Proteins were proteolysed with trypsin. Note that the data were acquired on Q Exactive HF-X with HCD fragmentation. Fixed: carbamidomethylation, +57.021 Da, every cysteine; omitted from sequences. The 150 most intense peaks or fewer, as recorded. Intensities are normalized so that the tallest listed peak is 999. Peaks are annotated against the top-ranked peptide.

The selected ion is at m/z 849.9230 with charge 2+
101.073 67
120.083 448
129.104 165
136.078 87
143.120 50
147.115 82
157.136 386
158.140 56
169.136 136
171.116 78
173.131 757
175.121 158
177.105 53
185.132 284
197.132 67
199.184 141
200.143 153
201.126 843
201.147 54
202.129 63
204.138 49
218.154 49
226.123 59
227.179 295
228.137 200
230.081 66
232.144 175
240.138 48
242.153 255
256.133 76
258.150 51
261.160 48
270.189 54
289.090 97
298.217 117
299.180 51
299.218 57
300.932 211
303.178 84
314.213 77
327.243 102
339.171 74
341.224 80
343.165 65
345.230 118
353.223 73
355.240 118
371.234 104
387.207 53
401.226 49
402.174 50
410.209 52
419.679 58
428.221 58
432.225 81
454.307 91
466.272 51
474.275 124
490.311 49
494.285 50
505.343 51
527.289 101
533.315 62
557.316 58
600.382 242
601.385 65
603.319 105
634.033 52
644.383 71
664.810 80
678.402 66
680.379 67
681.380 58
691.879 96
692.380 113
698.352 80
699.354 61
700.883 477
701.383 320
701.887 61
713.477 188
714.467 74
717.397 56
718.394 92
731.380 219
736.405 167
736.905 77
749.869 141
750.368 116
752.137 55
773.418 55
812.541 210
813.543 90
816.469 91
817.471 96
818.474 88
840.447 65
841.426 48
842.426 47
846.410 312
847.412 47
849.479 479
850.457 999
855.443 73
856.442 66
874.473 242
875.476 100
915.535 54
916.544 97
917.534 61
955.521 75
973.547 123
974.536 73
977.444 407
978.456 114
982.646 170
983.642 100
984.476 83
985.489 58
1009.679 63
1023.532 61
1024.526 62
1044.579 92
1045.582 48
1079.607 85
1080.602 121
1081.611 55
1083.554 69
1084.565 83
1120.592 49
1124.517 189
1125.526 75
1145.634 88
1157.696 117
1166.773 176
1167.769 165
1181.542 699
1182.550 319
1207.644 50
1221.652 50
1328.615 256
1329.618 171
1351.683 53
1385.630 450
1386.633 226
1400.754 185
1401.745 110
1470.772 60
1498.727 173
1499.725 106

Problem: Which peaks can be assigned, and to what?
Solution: y1 +R 175.12 | y2 +G 232.14 | y3 +L 345.23 | y4 +E 474.28 | y5 +E 603.32 | y6 +Q 731.38 | y7 +D 846.41 | y8 +M 977.44 | y9 +F 1124.52 | y10 +G 1181.54 | y11 +F 1328.62 | y11++ 664.81 | y12 +G 1385.63 | y13 +L 1498.73 | y13++ 749.87 | b2 +TV 201.13 | b3 +L 314.21 | b4 +G 371.23 | b4-H2O 353.22 | b6-H2O 557.32 | a2 173.13 | immonium Q 101.07 | immonium F 120.08 | b2 isotope 202.13 | y13++ isotope 750.37 | y7 isotope 847.41 | y8 isotope 978.46 | y9 isotope 1125.53 | y10 isotope 1182.55 | y11 isotope 1329.62 | y12 isotope 1386.63 | y13 isotope 1499.73

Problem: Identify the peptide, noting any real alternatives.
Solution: TVLGFGFMDQEELGR
Confidence: secure
Likely also present: NLDFQYVVATDLAAR [z=2] - b2 228.14 | b3 343.17 | y7 717.40 | y8 816.47 | y9 915.54